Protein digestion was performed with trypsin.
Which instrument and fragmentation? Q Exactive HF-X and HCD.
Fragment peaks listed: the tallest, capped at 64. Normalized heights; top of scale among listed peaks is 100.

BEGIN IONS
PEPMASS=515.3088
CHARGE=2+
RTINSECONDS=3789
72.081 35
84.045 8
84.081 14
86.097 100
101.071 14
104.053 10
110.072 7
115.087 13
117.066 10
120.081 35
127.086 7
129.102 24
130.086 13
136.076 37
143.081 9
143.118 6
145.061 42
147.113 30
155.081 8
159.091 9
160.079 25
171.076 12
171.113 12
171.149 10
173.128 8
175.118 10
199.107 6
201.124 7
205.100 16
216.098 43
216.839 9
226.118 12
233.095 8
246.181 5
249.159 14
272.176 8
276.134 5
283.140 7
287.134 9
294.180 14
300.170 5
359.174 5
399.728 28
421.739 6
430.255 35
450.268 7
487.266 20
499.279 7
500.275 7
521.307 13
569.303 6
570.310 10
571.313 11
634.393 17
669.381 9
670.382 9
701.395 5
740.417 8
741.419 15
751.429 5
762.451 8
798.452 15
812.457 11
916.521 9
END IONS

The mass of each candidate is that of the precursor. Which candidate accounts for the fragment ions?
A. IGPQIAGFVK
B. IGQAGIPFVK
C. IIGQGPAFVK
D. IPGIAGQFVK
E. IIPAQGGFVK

Answer: A

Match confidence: 0.99
Annotated peaks: 147.113 y1; 246.181 y2; 450.268 y4; 521.307 y5; 634.393 y6; 762.451 y7; 430.255 y8^2; 916.521 y9; 171.113 b2; 129.102 y1-H2O; 130.086 y1-NH3; 421.739 y8-NH3^2; 143.118 a2; 276.134 AGF internal; 283.140 GPQ internal; 72.081 Imm-V; 84.045 Imm-Q-NH3; 84.081 Imm-K-NH3; 86.097 Imm-L/I; 101.071 Imm-Q; 120.081 Imm-F